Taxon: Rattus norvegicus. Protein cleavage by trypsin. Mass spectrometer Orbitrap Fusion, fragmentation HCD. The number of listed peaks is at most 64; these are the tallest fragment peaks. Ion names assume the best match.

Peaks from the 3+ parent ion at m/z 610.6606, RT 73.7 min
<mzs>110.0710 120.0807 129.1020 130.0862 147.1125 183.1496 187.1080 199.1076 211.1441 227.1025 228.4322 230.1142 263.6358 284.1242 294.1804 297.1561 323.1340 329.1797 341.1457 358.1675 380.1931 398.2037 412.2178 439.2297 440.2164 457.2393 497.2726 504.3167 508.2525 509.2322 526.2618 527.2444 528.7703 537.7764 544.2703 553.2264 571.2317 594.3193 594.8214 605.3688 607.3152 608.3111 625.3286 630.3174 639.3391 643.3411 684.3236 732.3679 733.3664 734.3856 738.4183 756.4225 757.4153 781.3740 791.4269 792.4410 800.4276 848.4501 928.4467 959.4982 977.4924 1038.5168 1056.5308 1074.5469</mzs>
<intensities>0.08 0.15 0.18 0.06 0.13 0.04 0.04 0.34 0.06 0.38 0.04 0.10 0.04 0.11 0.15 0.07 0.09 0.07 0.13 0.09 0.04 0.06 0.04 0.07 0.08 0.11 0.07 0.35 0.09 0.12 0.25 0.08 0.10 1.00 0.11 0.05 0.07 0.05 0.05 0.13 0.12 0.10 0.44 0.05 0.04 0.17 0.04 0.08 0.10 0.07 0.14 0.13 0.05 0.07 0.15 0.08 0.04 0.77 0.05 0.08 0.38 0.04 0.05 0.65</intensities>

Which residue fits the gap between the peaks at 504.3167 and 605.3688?
The observed gap, 101.0521, agrees with the residue mass of threonine (T), 101.0477.

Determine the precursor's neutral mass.
By the relation M = (m/z − 1.00728) × 3, M is 1828.960 Da.

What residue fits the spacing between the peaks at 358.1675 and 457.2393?
The observed gap, 99.0718, agrees with the residue mass of valine (V), 99.0684.

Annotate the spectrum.
y1 = 147.1125 | y2 = 294.1804 | y4 = 504.3167 | y5 = 605.3688 | y7 = 791.4269 | y8 = 848.4501 | y9 = 977.4924 | y10 = 1074.5469 | y10²⁺ = 537.7764 | y11²⁺ = 594.3193 | b2 = 230.1142 | b3 = 358.1675 | b4 = 457.2393 | b5 = 544.2703 | b6 = 643.3411 | b7 = 756.4225 | y1-H2O = 129.1020 | y1-NH3 = 130.0862 | y10-H2O = 1056.5308 | y10-H2O²⁺ = 528.7703 | b3-NH3 = 341.1457 | b4-H2O = 439.2297 | b4-NH3 = 440.2164 | b5-H2O = 526.2618 | b5-NH3 = 527.2444 | b6-H2O = 625.3286 | b7-H2O = 738.4183 | int(LP-CO) = 183.1496 | int(VS) = 187.1080 | int(TP) = 199.1076 | int(LP) = 211.1441 | int(PE) = 227.1025 | int(PEG) = 284.1242 | int(TQV) = 329.1797 | int(PEGGET) = 571.2317 | immonium F = 120.0807 | y11²⁺ isotope = 594.8214

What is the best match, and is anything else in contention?
QTQVSVLPEGGETPLFK
Conf.: almost certain, 99%

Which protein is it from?
Gelsolin (Gsn, Q68FP1), residues 372 to 388; the same sequence is also encoded elsewhere (other genes: 1).

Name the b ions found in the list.
b2, b3, b4, b5, b6 and b7.

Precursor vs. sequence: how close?
With a calculated m/z of 610.6596, the error comes to +1.6 ppm.